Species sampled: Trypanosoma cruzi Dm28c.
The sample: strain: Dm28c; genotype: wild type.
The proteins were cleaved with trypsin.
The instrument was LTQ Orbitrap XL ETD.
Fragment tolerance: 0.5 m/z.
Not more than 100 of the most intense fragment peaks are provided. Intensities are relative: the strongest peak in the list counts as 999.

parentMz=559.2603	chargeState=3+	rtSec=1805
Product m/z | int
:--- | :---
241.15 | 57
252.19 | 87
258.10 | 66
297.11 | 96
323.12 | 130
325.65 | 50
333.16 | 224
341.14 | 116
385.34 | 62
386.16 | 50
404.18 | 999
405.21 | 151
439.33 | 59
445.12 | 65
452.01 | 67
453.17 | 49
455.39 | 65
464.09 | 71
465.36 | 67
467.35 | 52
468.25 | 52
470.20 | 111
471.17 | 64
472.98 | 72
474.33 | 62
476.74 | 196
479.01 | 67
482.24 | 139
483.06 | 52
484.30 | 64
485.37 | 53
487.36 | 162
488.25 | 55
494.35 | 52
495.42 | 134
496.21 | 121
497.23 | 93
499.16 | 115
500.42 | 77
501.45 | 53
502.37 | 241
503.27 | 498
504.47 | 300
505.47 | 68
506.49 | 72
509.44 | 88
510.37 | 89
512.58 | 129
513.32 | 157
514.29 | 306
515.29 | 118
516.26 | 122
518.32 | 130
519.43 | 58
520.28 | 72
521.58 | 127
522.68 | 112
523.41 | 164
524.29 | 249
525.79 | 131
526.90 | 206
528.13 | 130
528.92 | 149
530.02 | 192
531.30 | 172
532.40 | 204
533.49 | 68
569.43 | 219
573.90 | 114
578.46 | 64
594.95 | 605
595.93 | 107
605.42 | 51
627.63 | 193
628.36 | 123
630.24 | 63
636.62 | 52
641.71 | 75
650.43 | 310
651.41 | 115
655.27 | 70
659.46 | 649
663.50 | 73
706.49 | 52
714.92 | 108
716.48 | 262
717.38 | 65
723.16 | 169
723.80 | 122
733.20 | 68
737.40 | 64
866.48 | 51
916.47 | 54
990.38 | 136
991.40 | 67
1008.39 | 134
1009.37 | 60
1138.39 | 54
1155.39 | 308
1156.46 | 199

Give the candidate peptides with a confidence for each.
ETQENAHESFVASAR
Probability: 99%

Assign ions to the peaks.
m/z 333.16: y3 +SAR
m/z 404.18: y4 +A
m/z 503.27: y5 +V
m/z 252.19: y5++
m/z 650.43: y6 +F
m/z 737.40: y7 +S
m/z 866.48: y8 +E
m/z 502.37: y9++ +H
m/z 594.95: y11++ +NA
m/z 659.46: y12++ +E
m/z 723.80: y13++ +Q
m/z 341.14: b3-H2O
m/z 655.27: b6-H2O
m/z 1008.39: b9-H2O
m/z 1155.39: b10-H2O
m/z 470.20: b8++ or b4-H2O
m/z 405.21: y4 M+1
m/z 651.41: y6 M+1
m/z 1156.46: b10-H2O M+1

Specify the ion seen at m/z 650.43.
m/z 650.43, ion y6, the last 6 residues (FVASAR), charge 1+.

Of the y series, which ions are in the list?
y3, y4, y5, y6, y7, y8, y9, y11, y12 and y13.

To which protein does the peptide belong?
Uncharacterized protein (TCDM_00468, V5BBR9), residues 205 to 219.

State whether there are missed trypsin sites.
It has none.